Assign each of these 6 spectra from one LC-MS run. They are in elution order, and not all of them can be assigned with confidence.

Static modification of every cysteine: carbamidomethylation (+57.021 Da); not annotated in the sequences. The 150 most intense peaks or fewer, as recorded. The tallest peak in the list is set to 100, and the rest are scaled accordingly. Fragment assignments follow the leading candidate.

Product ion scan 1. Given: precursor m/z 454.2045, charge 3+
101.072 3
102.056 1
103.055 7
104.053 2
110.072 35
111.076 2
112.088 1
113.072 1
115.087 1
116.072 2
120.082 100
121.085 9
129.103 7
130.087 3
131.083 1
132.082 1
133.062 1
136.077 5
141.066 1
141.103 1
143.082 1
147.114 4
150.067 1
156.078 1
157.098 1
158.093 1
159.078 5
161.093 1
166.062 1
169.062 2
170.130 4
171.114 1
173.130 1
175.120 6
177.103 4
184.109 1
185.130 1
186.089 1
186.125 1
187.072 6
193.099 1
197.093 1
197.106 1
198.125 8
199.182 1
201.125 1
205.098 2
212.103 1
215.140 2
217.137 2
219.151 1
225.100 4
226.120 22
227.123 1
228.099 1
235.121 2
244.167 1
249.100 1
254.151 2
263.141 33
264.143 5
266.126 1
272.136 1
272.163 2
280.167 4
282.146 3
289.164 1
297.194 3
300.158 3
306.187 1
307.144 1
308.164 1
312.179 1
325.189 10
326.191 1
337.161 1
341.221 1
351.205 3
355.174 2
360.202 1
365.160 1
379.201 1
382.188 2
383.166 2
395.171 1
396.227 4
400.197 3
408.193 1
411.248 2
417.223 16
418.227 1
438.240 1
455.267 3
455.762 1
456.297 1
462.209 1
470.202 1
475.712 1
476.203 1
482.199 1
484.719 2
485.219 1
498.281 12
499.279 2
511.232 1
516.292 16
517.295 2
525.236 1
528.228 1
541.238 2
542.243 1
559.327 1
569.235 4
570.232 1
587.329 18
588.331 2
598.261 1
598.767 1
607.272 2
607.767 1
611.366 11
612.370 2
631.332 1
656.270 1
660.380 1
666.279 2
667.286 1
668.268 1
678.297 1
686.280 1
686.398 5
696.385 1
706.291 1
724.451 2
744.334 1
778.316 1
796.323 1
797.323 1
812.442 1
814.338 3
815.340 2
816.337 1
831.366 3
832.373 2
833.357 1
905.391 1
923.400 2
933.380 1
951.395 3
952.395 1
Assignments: 263.141: y2 +PF, 400.197: y3 +H, 744.334: y6 +SEQ, 831.366: y7 +S, 484.719: y8^2 +H, 528.228: y9^2 +S, 607.272: y11^2 +GT, 205.098: b2 +FG, 833.357: b8, 598.261: b11^2 +QHP, 382.188: y3-H2O, 511.232: y4-NH3, 814.338: y7-NH3, 951.395: y8-NH3, 475.712: y8-H2O^2, 476.203: y8-NH3^2, 177.103: a2, 131.083: int. GT-CO, 141.066: int. GT-H2O, 159.078: int. GT, 197.106: int. SH-CO, 225.100: int. SH, 235.121: int. HP, 266.126: int. QH, 383.166: int. GTSH, 395.171: int. EQH, 482.199: int. SEQH, 101.072: imm. Q, 102.056: imm. E, 110.072: imm. H, 120.082: imm. F, 111.076: imm. H isotope, 121.085: imm. F isotope, 264.143: y2 isotope, 485.219: y8^2 isotope, 598.767: b11^2 isotope, 607.767: y11^2 isotope, 815.340: y7-NH3 isotope, 816.337: y7-NH3 2nd isotope, 832.373: y7 isotope, 952.395: y8-NH3 isotope
Likeliest peptide: FGTSHSSEQHPF - 0.98

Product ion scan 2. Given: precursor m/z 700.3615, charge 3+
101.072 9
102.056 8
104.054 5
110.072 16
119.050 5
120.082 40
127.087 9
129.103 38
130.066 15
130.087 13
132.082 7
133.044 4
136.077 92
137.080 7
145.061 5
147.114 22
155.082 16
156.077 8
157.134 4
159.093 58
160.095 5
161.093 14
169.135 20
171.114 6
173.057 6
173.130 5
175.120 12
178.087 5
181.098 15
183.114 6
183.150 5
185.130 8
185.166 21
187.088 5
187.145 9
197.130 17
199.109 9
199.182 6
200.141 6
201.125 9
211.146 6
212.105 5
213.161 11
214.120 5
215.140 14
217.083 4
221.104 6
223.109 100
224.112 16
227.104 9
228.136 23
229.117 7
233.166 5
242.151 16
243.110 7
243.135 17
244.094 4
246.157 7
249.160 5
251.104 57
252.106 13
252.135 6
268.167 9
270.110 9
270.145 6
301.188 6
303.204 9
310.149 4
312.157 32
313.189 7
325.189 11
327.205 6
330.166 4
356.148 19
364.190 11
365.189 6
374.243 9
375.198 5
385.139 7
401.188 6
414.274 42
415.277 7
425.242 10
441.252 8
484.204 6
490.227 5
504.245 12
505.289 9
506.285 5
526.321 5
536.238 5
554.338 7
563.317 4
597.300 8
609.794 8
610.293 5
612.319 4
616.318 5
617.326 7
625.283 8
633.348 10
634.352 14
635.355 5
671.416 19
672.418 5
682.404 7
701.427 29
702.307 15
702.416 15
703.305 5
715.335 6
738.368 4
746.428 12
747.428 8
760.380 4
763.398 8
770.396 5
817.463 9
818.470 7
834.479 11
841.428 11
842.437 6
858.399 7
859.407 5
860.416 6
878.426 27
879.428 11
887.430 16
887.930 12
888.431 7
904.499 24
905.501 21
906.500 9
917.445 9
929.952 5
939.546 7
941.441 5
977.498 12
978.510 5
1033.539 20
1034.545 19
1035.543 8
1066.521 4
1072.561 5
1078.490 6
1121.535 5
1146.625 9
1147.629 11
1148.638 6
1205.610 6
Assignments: 161.093: y2 +AA, 242.151: b2 +LQ, 313.189: b3 +A, 441.252: b4 +Q, 770.396: b7 +PTM, 841.428: b8 +A, 327.205: y4-H2O, 101.072: imm. Q, 102.056: imm. E, 104.054: imm. M, 136.077: imm. Y, 137.080: imm. Y isotope, 842.437: b8 isotope
Likeliest peptide: LQAQPTMAPVYPEEPTALAA via the M+1 peak - 0.35 / VPGEEDGVVHPNSQGHISIK - 0.05
The evidence is split between these peptides.

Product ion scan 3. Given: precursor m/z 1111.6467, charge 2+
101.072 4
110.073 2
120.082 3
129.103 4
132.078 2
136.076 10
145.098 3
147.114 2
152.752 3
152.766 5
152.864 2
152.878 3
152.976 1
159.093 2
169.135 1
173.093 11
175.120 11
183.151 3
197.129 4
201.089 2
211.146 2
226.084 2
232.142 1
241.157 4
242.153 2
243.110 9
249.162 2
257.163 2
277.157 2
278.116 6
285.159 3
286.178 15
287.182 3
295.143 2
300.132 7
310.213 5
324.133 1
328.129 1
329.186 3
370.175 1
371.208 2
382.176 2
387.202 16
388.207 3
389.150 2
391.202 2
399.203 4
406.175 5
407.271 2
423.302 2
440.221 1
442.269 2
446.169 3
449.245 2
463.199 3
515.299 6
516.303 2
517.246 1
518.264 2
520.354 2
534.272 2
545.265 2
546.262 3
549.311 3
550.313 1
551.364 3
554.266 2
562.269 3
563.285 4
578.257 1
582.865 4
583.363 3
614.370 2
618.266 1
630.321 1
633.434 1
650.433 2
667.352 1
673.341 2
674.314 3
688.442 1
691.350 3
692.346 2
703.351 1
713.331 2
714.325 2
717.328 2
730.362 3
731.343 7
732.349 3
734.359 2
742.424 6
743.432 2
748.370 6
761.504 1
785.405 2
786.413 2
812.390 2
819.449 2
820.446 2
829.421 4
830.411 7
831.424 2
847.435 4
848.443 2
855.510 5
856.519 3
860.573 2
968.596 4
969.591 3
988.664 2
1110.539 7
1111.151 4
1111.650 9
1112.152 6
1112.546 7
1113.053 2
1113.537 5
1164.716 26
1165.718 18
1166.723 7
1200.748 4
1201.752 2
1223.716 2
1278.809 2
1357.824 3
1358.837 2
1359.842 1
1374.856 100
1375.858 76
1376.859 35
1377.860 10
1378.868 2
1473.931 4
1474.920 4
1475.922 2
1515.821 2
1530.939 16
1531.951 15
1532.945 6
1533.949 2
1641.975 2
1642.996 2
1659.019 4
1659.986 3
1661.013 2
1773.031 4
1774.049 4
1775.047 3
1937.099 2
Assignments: 175.120: y1 +R, 387.202: y3 +PD, 515.299: y4 +K, 614.370: y5 +V, 742.424: y6 +Q, 855.510: y7 +I, 968.596: y8 +I, 1164.716: y10 +PV, 582.865: y10^2, 1374.856: y12 +PI, 1473.931: y13 +V, 1530.939: y14 +G, 1659.019: y15 +Q, 1773.031: y16 +N, 173.093: b2 +TA, 286.178: b3 +I, 449.245: b4 +Y, 563.285: b5 +N, 691.350: b6 +Q, 748.370: b7 +G, 847.435: b8 +V, 370.175: y3-NH3, 1357.824: y12-NH3, 1641.975: y15-NH3, 545.265: b5-H2O, 546.262: b5-NH3, 673.341: b6-H2O, 674.314: b6-NH3, 730.362: b7-H2O, 731.343: b7-NH3, 829.421: b8-H2O, 830.411: b8-NH3, 145.098: a2, 1111.151: parent^2, 169.135: int. VP-CO, 183.151: int. PI-CO, 197.129: int. VP, 211.146: int. PI, 242.153: int. IQ, 243.110: int. NQ, 249.162: int. IY-CO, 277.157: int. IY, 278.116: int. YN, 285.159: int. QGV, 300.132: int. NQG, 310.213: int. VPI, 391.202: int. IYN, 399.203: int. NQGV, 406.175: int. YNQ, 407.271: int. VPIP, 423.302: int. IPVI, 463.199: int. YNQG, 520.354: int. PIPVI, 633.434: int. PIPVII, 101.072: imm. Q, 136.076: imm. Y, 287.182: b3 isotope, 388.207: y3 isotope, 516.303: y4 isotope, 583.363: y10^2 isotope, 732.349: b7-NH3 isotope, 743.432: y6 isotope, 848.443: b8 isotope, 856.519: y7 isotope, 969.591: y8 isotope, 1111.650: parent^2 isotope, 1112.152: parent^2 2nd isotope, 1165.718: y10 isotope, 1166.723: y10 2nd isotope, 1358.837: y12-NH3 isotope, 1359.842: y12-NH3 2nd isotope, 1375.858: y12 isotope, 1376.859: y12 2nd isotope, 1377.860: y12 3rd isotope, 1531.951: y14 isotope, 1532.945: y14 2nd isotope, 1533.949: y14 3rd isotope, 1774.049: y16 isotope, 1775.047: y16 2nd isotope
Likeliest peptide: TAIYNQGVPIPVIIQVKPDR via the M+1 peak - 0.99

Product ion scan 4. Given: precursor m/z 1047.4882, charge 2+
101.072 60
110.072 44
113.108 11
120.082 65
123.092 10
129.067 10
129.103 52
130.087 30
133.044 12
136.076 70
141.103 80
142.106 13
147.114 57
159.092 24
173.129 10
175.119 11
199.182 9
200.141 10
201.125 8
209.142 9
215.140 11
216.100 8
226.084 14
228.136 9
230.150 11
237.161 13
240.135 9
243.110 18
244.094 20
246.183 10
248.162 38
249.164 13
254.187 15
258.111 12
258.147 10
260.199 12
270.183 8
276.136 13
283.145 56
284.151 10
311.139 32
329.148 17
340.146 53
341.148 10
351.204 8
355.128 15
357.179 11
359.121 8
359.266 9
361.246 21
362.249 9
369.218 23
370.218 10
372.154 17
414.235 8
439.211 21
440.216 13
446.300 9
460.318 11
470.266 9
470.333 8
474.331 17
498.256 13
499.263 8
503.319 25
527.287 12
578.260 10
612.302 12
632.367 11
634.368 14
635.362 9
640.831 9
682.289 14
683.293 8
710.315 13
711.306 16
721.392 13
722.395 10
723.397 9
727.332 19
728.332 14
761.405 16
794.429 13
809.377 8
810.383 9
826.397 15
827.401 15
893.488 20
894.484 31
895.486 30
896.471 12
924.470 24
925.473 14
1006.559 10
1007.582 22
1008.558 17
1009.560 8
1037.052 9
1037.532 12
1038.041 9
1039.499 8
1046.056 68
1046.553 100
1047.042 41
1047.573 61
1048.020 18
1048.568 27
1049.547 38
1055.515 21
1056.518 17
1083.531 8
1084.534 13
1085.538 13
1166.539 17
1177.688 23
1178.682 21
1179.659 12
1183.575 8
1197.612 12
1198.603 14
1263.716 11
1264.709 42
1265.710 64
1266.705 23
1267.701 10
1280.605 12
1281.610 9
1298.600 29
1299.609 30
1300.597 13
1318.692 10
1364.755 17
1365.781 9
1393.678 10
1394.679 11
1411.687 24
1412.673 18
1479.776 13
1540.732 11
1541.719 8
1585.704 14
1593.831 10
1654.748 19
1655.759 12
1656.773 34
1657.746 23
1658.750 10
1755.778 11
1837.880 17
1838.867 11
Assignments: 147.114: y1 +K, 246.183: y2 +V, 359.266: y3 +L, 446.300: y4 +S, 503.319: y5 +G, 632.367: y6 +E, 761.405: y7 +E, 924.470: y8 +Y, 1055.515: y9 +M, 1183.575: y10 +Q, 1298.600: y11 +D, 1411.687: y12 +I, 1540.732: y13 +E, 1654.748: y14 +N, 311.139: b2 +YF, 682.289: b5 +QNE, 129.103: y1-H2O, 130.087: y1-NH3, 1166.539: y10-NH3, 1280.605: y11-H2O, 1393.678: y12-H2O, 1394.679: y12-NH3, 283.145: a2, 240.135: int. GSL-H2O, 258.147: int. GSL, 357.179: int. NEI, 372.154: int. QNE, 101.072: imm. Q, 120.082: imm. F, 136.076: imm. Y, 284.151: a2 isotope, 683.293: b5 isotope, 925.473: y8 isotope, 1056.518: y9 isotope, 1281.610: y11-H2O isotope, 1299.609: y11 isotope, 1655.759: y14 isotope
Likeliest peptide: YFQNEIDQMYEEGSLVK via the M+1 peak - 0.99

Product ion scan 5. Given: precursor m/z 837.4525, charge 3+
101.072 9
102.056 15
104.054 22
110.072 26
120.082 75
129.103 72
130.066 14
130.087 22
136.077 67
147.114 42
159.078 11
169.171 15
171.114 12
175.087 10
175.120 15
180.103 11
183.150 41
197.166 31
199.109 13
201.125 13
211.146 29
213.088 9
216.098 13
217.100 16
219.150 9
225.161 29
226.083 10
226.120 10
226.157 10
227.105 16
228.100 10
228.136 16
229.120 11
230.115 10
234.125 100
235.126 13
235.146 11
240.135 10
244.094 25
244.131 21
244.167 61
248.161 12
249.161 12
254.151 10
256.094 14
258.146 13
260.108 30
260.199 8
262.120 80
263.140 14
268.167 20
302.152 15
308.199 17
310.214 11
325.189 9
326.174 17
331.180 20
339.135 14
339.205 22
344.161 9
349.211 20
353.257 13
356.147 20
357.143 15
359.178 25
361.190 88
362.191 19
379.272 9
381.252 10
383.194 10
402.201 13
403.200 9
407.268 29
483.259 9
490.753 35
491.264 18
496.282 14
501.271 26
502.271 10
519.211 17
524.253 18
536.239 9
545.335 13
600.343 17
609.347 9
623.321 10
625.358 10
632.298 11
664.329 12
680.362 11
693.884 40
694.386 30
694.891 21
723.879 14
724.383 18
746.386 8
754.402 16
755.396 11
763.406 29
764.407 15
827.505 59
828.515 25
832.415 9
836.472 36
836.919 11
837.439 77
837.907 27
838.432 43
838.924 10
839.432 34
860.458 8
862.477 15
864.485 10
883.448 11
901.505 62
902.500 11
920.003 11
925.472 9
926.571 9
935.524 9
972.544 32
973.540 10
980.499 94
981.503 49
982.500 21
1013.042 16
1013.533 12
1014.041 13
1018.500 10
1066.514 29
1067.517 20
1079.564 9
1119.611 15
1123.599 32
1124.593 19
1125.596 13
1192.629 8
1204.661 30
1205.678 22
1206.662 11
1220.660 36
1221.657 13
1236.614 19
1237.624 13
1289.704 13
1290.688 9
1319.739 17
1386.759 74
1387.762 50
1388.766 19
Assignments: 147.114: y1 +K, 248.161: y2 +T, 349.211: y3 +T, 625.358: y5 +YI, 754.402: y6 +E, 883.448: y7 +E, 980.499: y8 +P, 490.753: y8^2, 1079.564: y9 +V, 1289.704: y11 +PL, 1386.759: y12 +P, 693.884: y12^2, 262.120: b2 +NF, 361.190: b3 +V, 524.253: b4 +Y, 623.321: b5 +V, 129.103: y1-H2O, 130.087: y1-NH3, 344.161: b3-NH3, 234.125: a2, 240.135: int. VSA-H2O, 258.146: int. VSA, 308.199: int. PPL, 310.214: int. PLV, 326.174: int. VPE, 356.147: int. PEE, 402.201: int. SADK, 407.268: int. VPPL, 519.211: int. PEEY, 632.298: int. PEEYI, 102.056: imm. E, 120.082: imm. F, 136.077: imm. Y, 362.191: b3 isotope, 694.386: y12^2 isotope, 694.891: y12^2 2nd isotope, 981.503: y8 isotope, 982.500: y8 2nd isotope, 1387.762: y12 isotope, 1388.766: y12 2nd isotope
Likeliest peptide: NFVYVSADKVPPLVPEEYITTK via the M+1 peak - 0.99

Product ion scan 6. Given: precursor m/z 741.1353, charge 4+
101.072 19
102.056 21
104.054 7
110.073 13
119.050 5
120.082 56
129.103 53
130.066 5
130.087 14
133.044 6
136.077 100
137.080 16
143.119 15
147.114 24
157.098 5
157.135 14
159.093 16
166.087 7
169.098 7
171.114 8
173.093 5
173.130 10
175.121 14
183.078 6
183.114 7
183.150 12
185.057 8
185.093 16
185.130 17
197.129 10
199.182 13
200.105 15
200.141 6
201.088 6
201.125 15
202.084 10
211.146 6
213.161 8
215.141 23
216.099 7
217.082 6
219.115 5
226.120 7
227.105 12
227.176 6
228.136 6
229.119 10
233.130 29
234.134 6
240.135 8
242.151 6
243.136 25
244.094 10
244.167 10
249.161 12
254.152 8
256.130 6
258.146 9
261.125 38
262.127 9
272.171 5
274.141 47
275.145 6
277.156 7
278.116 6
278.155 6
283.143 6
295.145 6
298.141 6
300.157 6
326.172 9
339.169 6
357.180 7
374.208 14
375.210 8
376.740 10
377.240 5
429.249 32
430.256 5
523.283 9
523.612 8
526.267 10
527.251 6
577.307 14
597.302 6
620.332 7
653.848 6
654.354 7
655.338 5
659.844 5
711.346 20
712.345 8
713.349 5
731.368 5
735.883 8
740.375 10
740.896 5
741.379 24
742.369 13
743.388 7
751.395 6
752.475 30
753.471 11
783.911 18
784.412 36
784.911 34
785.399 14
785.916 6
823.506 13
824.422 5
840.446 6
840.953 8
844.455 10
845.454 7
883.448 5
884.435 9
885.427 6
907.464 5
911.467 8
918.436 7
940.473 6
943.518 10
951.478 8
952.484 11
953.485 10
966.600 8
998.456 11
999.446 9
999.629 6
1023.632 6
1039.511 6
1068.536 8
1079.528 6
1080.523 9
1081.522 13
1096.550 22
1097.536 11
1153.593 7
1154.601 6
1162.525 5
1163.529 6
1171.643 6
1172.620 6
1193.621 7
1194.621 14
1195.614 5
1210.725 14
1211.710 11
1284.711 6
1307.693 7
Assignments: 175.121: y1 +R, 526.267: y4 +YTS, 597.302: y5 +A, 711.346: y6 +N, 824.422: y7 +I, 952.484: y8 +Q, 1039.511: y9 +S, 1096.550: y10 +G, 840.446: b8, 911.467: b9 +A, 1153.593: b11 +LE, 577.307: b11^2, 1079.528: y10-NH3, 527.251: b5-NH3, 751.395: b7-H2O, 101.072: imm. Q, 102.056: imm. E, 136.077: imm. Y, 137.080: imm. Y isotope, 712.345: y6 isotope, 713.349: y6 2nd isotope, 953.485: y8 isotope, 1080.523: y10-NH3 isotope, 1154.601: b11 isotope
Likeliest peptide: GTQTRPQAALELEIENIGSQINAYTSR via the M+1 peak - 0.80 / GTQTRPQAALELEIEN[Deamidated]IGSQINAYTSR - 0.10
A deamidated peptide is hard to tell from a heavier isotope of the unmodified one.

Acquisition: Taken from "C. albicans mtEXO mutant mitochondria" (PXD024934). Taxonomy: Candida albicans. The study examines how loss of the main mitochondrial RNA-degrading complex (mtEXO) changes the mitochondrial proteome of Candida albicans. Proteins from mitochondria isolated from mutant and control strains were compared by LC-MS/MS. Conditions of this sample: material: isolated mitochondria; extract: FASP trypsin digest. Proteins were cut into peptides with trypsin. How were the spectra acquired? On LTQ Orbitrap Elite, using HCD.